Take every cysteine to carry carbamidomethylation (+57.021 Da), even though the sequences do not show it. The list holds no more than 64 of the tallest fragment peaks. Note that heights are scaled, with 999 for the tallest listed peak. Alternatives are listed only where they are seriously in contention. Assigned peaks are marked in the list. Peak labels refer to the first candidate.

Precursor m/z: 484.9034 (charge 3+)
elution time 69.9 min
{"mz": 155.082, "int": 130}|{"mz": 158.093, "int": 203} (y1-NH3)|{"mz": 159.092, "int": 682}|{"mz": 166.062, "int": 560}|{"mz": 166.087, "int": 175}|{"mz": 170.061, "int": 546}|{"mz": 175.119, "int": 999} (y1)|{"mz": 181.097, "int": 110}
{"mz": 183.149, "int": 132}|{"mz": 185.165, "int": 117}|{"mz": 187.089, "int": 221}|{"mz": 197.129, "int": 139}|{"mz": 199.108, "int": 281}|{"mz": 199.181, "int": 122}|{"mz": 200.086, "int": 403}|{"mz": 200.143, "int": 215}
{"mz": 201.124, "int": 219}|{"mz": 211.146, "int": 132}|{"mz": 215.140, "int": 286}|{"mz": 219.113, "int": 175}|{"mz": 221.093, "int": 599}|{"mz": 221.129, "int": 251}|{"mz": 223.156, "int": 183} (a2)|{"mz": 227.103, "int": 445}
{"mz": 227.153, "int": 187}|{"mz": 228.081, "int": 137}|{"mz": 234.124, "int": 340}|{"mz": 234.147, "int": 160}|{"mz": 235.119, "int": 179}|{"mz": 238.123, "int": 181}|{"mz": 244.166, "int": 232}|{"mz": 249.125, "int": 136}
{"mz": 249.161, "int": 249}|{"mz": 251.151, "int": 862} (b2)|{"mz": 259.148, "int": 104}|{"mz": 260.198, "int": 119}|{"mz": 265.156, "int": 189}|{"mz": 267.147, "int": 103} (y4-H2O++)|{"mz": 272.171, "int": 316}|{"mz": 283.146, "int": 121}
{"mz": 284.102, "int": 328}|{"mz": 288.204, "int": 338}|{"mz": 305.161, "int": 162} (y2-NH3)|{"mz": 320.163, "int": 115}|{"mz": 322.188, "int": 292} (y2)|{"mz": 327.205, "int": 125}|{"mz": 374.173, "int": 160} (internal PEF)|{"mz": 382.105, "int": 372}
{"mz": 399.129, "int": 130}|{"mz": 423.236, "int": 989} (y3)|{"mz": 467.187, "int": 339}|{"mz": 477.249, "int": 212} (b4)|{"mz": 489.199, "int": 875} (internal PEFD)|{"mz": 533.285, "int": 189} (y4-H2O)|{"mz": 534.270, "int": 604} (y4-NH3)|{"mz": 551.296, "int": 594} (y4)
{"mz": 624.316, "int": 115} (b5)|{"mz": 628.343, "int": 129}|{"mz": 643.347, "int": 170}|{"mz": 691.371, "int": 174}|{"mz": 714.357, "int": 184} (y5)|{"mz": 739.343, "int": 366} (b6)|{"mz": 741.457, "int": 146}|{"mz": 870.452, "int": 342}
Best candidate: IHPEFDYQTFR
Match probability: 0.99
Competing matches: none in contention
Mods: none
Elemental formula: C68H93N17O19
Calculated mass: 1451.6834 Da
Explained intensity: 39%
Bonds covered: 8 of 10
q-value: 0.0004
Neutral mass: 1451.688 Da

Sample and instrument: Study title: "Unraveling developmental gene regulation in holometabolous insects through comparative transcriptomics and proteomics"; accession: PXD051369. Material from Bombyx mori was analysed. Sample conditions: material: whole animal; time: pupa, day 3 post-pupation; stage: pupa. Proteolysis: trypsin. Acquired on Orbitrap Exploris 480 with HCD.